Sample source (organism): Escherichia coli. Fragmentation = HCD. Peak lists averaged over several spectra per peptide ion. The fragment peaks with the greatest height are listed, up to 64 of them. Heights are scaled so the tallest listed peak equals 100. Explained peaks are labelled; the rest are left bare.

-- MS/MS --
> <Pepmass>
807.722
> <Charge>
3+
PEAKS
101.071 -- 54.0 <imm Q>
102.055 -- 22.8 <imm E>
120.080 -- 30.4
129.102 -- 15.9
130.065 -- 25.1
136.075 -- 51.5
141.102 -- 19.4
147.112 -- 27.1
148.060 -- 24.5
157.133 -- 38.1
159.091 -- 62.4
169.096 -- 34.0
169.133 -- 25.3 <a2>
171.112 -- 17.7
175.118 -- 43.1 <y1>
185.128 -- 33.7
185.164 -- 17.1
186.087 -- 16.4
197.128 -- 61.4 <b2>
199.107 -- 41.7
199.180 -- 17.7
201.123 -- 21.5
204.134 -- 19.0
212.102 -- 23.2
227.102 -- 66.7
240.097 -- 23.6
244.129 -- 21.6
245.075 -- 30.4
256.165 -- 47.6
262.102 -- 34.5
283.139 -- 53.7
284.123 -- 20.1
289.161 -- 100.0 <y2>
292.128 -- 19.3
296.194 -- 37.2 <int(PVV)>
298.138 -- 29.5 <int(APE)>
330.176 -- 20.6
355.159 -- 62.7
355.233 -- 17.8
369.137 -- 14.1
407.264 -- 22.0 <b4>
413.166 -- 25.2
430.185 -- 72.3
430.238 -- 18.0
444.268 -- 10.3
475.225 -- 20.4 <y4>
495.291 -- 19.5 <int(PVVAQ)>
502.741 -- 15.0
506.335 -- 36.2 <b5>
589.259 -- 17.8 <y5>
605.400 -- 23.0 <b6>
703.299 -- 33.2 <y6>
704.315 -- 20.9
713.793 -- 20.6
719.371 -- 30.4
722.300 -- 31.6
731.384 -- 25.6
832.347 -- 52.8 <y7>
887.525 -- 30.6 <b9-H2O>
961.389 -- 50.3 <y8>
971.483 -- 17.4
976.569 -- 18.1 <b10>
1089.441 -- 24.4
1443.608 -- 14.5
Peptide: VPLPVVAQTAPEQ[+0.9840]Q[+0.9840]EENNADNR (prob. 0.40); or VPLPVVAQ[+0.9840]TAPEQ[+0.9840]QEENNADNR (prob. 0.30); or VPLPVVAQTAPEQQEEN[+0.9840]N[+0.9840]ADNR (prob. 0.20)
These differ only in where the modification sits.